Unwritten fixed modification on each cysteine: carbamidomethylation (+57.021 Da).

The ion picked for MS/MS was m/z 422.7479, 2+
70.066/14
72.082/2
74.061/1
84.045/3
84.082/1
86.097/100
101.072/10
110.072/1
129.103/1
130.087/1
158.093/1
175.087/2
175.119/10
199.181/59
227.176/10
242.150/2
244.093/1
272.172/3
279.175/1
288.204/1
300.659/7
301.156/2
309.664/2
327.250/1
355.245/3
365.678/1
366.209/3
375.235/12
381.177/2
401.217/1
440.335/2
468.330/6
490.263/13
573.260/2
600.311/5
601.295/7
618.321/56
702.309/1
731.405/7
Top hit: LIQDSIR
How sure: 0.98
Mods: none; Error: -0.2 ppm; Share of listed intensity explained: 87%; Cleavages seen: 6 of 6; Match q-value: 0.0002; Source protein: Insecticidal crystal-related protein (icrp, A6XB69); Measured neutral mass: 843.481 Da; Residues whose order the peaks leave open: none
Peak labels:
70.066/14 none
72.082/2 none
74.061/1 none
84.045/3 imm(Q-NH3)
84.082/1 none
86.097/100 imm(L/I)
101.072/10 imm(Q)
110.072/1 none
129.103/1 none
130.087/1 none
158.093/1 y1-NH3
175.087/2 none
175.119/10 y1
199.181/59 a2
227.176/10 b2
242.150/2 internal-IQ
244.093/1 internal-QD
272.172/3 none
279.175/1 none
288.204/1 y2
300.659/7 y5-H2O(2+)
301.156/2 y5-H2O(2+) M+1
309.664/2 y5(2+)
327.250/1 none
355.245/3 none
365.678/1 none
366.209/3 y6(2+)
375.235/12 y3
381.177/2 none
401.217/1 none
440.335/2 none
468.330/6 none
490.263/13 y4
573.260/2 none
600.311/5 y5-H2O
601.295/7 y5-NH3
618.321/56 y5
702.309/1 none
731.405/7 y6

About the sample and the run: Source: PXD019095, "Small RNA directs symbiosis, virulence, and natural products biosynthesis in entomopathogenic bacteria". Origin (species): Photorhabdus laumondii. The study examines how the Hfq-dependent small RNA ArcZ controls specialized metabolite production in entomopathogenic bacteria by base-pairing with the mRNA of the repressor HexA. Label-free proteomics of bacterial cell pellets was used alongside transcriptomics to describe the regulon. Protease used: trypsin. MS instrument: Q Exactive.